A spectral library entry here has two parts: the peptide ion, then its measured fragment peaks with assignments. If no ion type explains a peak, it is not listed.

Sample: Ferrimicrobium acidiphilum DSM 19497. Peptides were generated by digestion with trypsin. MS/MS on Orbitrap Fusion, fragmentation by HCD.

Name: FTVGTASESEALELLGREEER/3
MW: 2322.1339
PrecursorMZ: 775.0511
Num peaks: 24
221.129 96 a(2)
231.113 85 b(2)-H2O
249.124 103 b(2)
304.163 22 y(2)
330.181 73 b(3)-H2O
488.251 18 b(5)-H2O
559.290 18 b(6)-H2O
692.348 23 y(19)+++
722.378 17 y(12)++
765.892 74 y(13)++
769.048 83 parent-H2O+++
830.416 55 y(14)++
873.930 331 y(15)++
900.443 16 y(16)-H2O++
909.449 360 y(16)++
950.963 17 y(17)-H2O++
959.972 232 y(17)++
979.478 124 y(18)-H2O++
988.482 999 y(18)++
1029.011 102 y(19)-H2O++
1038.017 686 y(19)++
1079.535 25 y(20)-H2O++
1080.494 13 b(11)
1088.537 71 y(20)++
ID confidence: confident

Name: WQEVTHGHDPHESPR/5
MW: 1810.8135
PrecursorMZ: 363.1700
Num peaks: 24
159.092 524 imm W
167.093 64 int. HG-CO
175.119 206 y(1)
195.088 146 int. HG
207.125 198 int. PH-CO
235.119 386 int. PH
239.114 116 int. TH
253.095 150 int. HD
255.146 82 y(2)-NH3
272.172 307 y(2)
298.119 84 b(2)-NH3
304.150 76 y(5)-H2O++
310.115 232 int. GHD
313.157 973 y(5)++
352.678 162 y(6)-H2O++
359.204 349 y(3)
444.188 230 b(3)
447.173 233 int. HGHD
470.236 143 y(4)-H2O
488.246 999 y(4)
516.235 104 y(9)++
625.304 465 y(5)
635.289 98 y(11)++
722.356 280 y(6)
ID confidence: confident

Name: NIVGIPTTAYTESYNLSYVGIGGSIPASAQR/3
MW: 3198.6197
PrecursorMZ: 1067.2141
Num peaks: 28
200.139 89 a(2)
228.134 119 b(2)
327.203 86 b(3)
384.225 297 b(4)
461.247 57 y(4)
469.314 149 a(5)
480.282 69 b(5)-NH3
497.309 409 b(5)
629.338 999 y(6)
742.422 147 y(7)
829.455 150 y(8)
867.495 59 b(9)
869.443 97 y(9)-NH3
886.475 413 y(9)
943.497 927 y(10)
1030.558 67 b(10)
1056.580 138 y(11)
1113.602 660 y(12)
1212.671 184 y(13)
1260.642 44 b(12)
1343.663 68 y(26)-NH3++
1352.174 76 y(26)++
1375.734 72 y(14)
1462.762 102 y(15)
1624.788 52 b(15)
1737.874 49 b(16)
1806.883 46 b(17)-H2O
1807.891 58 b(17)-NH3
ID confidence: confident